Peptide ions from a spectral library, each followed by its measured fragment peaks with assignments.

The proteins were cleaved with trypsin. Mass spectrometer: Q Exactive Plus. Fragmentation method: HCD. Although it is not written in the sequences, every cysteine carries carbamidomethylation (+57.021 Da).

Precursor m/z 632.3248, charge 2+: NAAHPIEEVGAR
92.8601=2%
93.0450=2%
96.7144=1%
96.7212=2%
110.0715=100% = imm H
120.0806=1%
129.1024=5%
136.0756=2%
141.0657=2%
158.0923=11% = a2
169.0604=2% = b2-NH3
175.1189=9% = y1
179.0929=2%
181.1086=8% = int(AH-CO)
183.1488=6% = int(PI-CO)
186.0873=15% = b2
192.0773=2%
207.0878=3%
209.1033=9% = int(AH)
211.1441=2% = int(PI)
229.1297=2% = a3
235.1185=3% = int(HP)
240.0972=3% = b3-NH3
257.1239=8% = b3
278.1256=2%
303.1782=2% = y3
308.1359=2%
349.1614=4%
366.1884=10% = a4
377.1577=2% = b4-NH3
394.1834=10% = b4
402.2469=6% = y4
469.2281=3% = int(PIEE)
495.2630=5% = y9-H2O²⁺
504.2674=4% = y9²⁺
531.2900=5% = y5
660.3288=4% = y6
773.4165=5% = y7
870.4677=58% = y8
1007.5248=6% = y9
Estimated probability: 0.99